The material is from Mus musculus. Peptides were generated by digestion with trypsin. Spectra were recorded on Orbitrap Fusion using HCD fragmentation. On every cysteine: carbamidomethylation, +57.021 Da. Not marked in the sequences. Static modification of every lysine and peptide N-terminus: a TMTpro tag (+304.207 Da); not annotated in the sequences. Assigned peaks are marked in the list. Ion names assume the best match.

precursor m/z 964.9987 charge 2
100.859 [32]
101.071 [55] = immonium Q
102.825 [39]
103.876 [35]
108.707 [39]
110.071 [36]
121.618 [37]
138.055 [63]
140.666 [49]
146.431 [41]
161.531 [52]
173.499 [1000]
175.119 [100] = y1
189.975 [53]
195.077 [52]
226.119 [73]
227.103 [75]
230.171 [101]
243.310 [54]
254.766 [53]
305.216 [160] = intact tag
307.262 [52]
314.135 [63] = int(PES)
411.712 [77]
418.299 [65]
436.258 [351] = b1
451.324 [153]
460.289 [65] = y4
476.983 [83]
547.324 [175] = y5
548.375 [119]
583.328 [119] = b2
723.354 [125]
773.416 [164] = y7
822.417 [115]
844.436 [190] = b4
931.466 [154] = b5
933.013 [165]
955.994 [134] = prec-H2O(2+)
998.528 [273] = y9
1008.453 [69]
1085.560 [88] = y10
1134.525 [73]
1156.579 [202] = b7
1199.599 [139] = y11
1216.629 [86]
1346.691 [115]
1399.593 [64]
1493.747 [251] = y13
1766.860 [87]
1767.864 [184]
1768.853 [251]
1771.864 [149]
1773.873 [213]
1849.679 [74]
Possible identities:
  MFFNSPQPESAITR (0.99)
Modified residues: only the fixed ones; Formula: C80[13C]7H134N20[15N]2O25S; Calculated mass: 1927.9787 Da; Mass error: +2.2 ppm; Share of listed intensity explained: 39%; Bonds covered: 9 of 13; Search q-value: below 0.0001; Observed mass: 1927.983 Da